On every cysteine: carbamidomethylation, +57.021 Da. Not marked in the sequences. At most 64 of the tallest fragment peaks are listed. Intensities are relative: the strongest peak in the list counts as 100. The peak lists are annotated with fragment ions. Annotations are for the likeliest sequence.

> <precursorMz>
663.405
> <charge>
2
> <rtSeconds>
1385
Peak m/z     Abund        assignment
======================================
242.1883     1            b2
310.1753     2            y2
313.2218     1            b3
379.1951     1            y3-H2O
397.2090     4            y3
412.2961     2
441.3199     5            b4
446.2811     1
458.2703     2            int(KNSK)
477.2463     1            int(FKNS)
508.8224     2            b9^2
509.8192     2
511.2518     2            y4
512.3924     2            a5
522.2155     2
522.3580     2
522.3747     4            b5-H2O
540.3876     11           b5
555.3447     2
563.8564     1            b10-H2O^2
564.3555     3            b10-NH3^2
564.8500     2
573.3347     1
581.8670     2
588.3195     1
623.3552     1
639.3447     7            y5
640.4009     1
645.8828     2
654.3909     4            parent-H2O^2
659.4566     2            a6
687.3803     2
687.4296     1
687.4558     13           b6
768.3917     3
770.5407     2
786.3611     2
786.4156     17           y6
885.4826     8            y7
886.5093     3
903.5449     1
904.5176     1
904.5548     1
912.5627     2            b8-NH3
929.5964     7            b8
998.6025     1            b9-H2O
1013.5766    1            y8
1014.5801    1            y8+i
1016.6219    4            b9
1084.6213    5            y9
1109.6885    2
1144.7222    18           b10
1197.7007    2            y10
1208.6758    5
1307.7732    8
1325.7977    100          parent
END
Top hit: KIAKVFKNSKY
Match confidence: firm
Cleavages seen: 10 of 10; Protein's organism: Bos taurus; Order not shown by the fragments: none

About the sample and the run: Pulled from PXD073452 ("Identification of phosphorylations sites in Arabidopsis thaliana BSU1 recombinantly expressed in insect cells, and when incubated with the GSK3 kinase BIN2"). The material is from Arabidopsis thaliana. Proteins were digested with chymotrypsin.